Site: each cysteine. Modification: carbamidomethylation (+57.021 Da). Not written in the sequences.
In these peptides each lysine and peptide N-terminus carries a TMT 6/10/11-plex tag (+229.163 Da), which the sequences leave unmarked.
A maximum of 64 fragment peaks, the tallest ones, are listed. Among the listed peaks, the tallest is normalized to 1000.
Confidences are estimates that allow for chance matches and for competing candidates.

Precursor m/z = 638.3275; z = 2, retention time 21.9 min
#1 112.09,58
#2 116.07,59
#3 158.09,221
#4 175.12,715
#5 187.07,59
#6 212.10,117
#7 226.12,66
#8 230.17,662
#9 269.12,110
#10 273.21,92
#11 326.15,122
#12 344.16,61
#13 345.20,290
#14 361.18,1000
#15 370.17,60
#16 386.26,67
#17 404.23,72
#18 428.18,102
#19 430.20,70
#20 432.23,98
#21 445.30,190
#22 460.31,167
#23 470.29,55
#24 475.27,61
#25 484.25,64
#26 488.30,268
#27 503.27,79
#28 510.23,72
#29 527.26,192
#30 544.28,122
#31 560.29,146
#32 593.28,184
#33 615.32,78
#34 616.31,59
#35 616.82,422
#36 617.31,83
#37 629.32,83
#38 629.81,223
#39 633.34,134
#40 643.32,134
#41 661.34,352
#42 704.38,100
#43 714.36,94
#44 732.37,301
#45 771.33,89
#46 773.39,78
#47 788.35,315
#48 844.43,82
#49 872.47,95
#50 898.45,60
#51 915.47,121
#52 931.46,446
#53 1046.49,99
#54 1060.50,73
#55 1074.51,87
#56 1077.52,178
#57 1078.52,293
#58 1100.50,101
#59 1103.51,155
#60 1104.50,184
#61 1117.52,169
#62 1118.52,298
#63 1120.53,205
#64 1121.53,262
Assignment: DSAGTAPNGTR 99%
Modified residues: only the fixed ones
Monoisotopic mass: 1274.6418 Da
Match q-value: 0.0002
Protein: DnaJ homolog subfamily C member 14 (DNAJC14, Q6Y2X3)
Residues: 41-51
Taxon: Homo sapiens
Precursor neutral mass: 1274.640 Da
Residues the ladder does not order: P7-T10
Labelled peaks: 175.12 -> y(1), 544.28 -> y(5), 615.32 -> y(6), 773.39 -> y(8), 844.43 -> y(9), 931.46 -> y(10), 345.20 -> b(1), 432.23 -> b(2), 503.27 -> b(3), 560.29 -> b(4), 661.34 -> b(5), 732.37 -> b(6), 158.09 -> y(1)-NH3, 430.20 -> y(4)-NH3, 527.26 -> y(5)-NH3, 643.32 -> b(5)-H2O, 714.36 -> b(6)-H2O, 404.23 -> a(2), 475.27 -> a(3), 633.34 -> a(5), 704.38 -> a(6), 629.32 -> precursor-H2O++, 629.81 -> precursor-NH3++, 269.12 -> int PNG, 370.17 -> int PNGT, 112.09 -> imm. R-NH3, 230.17 -> whole tag

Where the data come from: Species in the dataset: Homo sapiens and Mus musculus. The sample: material: patient-derived xenograft tumor; clinical group: ER-positive breast cancer; fraction: 05. The sample was digested using trypsin. Acquisition details: instrument LTQ Orbitrap, fragmentation HCD.